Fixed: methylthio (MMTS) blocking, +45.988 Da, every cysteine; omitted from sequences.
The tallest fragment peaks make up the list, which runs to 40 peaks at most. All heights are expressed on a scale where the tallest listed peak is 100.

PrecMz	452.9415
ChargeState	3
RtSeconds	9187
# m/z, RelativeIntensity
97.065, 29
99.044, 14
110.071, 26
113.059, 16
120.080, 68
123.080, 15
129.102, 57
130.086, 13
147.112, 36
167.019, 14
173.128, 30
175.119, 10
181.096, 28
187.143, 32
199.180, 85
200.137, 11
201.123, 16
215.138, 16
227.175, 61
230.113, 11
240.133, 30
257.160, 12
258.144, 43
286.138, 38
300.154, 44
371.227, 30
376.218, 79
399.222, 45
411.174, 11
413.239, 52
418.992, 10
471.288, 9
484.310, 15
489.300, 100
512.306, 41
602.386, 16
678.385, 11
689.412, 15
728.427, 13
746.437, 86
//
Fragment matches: y1-H2O (129.10), y1-NH3 (130.09), y1 (147.11), int SI-CO (173.13), int LT-CO (187.14), a2 (199.18), int SI (201.12), int LT (215.14), b2 (227.18), int TQ (230.11), y2-H2O (257.16), y2-NH3 (258.14), int ADV (286.14), int LAD (300.15), int GSIL (371.23), y3 (376.22), int LADV (399.22), b4 (413.24), y4-H2O (471.29), a5 (484.31), y4 (489.30), b5 (512.31), y5 (602.39), y6 (689.41), y7-H2O (728.43), y7 (746.44)
Top hit: LLADVVGSILTQK (99%)
Modified residues: none
Mass error: +0.2 ppm
Intensity explained: 77%
Cleavages seen: 9 of 12
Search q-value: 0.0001
From protein: Nonsense-mediated mRNA decay protein 5 (NMD5, P46970)
Neutral mass: 1355.803 Da

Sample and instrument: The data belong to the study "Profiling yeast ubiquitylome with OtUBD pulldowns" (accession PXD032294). Derived from Saccharomyces cerevisiae. Proteolysis: trypsin. Instrument for these spectra: Q Exactive.